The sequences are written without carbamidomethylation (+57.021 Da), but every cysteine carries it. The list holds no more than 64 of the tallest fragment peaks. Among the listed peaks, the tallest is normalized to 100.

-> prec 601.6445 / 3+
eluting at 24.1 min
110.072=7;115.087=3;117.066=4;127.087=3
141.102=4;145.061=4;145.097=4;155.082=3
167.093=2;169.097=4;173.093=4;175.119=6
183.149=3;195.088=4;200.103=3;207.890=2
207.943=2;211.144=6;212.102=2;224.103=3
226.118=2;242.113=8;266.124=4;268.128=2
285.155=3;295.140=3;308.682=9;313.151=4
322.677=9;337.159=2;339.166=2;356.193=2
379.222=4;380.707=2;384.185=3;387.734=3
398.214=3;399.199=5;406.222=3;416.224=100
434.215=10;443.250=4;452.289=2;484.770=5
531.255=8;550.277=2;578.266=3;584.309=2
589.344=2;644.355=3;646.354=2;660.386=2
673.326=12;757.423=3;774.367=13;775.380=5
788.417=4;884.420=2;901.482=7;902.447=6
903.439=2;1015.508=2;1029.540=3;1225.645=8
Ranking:
* SGPAAGHPLLQTAADPSGR	0.99
Modifications: none; Calculated monoisotopic mass: 1801.9071 Da; Mass error: +2.5 ppm; Bonds covered: 12 of 18
Ion assignments:
H immonium: 110.07
a2: 117.07
int GP-CO: 127.09
int PA-CO: 141.10
b2: 145.06
int TA-CO: 145.10
int GP: 155.08
int GH-CO: 167.09
int PA: 169.10
int TA: 173.09
y1: 175.12
int PL-CO: 183.15
int GH: 195.09
y4-NH3++: 200.10
int PL: 211.14
b3-H2O: 224.10
int GPA: 226.12
b3: 242.11
int AGH: 266.12
a4: 285.16
b4-H2O: 295.14
b4: 313.15
int AAGH: 337.16
a5: 356.19
b5: 384.19
y4-H2O: 398.21
y4-NH3: 399.20
y4: 416.22
int PAAGH: 434.22
int PLLQ: 452.29
y5: 531.26
b7: 578.27
y7: 673.33
y8: 774.37
b9: 788.42
y9-H2O: 884.42
b10: 901.48
y9: 902.45
y10: 1015.51
b11: 1029.54
y12: 1225.65

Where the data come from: Digestion enzyme: trypsin. The peptide ions were fragmented by HCD; the mass spectrometer was Q Exactive.